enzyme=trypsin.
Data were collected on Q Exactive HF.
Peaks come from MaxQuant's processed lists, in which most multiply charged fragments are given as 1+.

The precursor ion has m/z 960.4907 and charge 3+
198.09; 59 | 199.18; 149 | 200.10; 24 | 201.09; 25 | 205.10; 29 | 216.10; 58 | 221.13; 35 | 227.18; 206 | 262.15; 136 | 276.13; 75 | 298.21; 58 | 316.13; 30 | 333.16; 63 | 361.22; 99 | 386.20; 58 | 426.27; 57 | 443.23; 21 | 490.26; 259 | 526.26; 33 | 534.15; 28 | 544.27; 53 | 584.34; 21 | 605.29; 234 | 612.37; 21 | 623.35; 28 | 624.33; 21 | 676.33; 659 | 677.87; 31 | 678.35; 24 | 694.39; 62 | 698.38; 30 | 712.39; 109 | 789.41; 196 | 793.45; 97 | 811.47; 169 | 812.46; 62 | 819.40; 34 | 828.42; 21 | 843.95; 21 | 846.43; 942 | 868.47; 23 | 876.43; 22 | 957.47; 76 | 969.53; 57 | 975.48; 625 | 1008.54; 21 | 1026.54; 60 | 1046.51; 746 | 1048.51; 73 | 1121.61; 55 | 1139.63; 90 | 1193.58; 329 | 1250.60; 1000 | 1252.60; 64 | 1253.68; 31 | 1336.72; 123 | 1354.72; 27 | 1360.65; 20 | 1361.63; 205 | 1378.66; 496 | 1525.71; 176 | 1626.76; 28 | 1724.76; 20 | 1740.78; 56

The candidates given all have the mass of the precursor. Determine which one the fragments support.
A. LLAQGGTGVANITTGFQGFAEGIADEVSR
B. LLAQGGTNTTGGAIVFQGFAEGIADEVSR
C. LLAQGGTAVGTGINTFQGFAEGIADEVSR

Final answer: C, LLAQGGTAVGTGINTFQGFAEGIADEVSR.

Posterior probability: 0.99
Peak assignments: y2 at 262.15; y3 at 361.22; y4 at 490.26; y5 at 605.29; y6 at 676.33; y7 at 789.41; y8 at 846.43; y9 at 975.48; y10 at 1046.51; y11 at 1193.58; y12 at 1250.60; y13 at 1378.66; y14 at 1525.71; y15 at 1626.76; b2 at 227.18; b3 at 298.21; b4 at 426.27; b8 at 712.39; b9 at 811.47; b11 at 969.53; b12 at 1026.54; b13 at 1139.63; b14 at 1253.68; b15 at 1354.72; y7-H2O++ at 386.20; y8-H2O at 828.42; y9-H2O at 957.47; y13-H2O at 1360.65; y13-NH3 at 1361.63; b7-H2O at 623.35; b7-NH3 at 624.33; b8-H2O at 694.39; b9-H2O at 793.45; b12-H2O at 1008.54; b15-H2O at 1336.72; a2 at 199.18; internal NT-H2O at 198.09; internal AQ at 200.10; internal AE at 201.09; internal GF at 205.10; internal NT at 216.10; internal FQ at 276.13; internal FQG at 333.16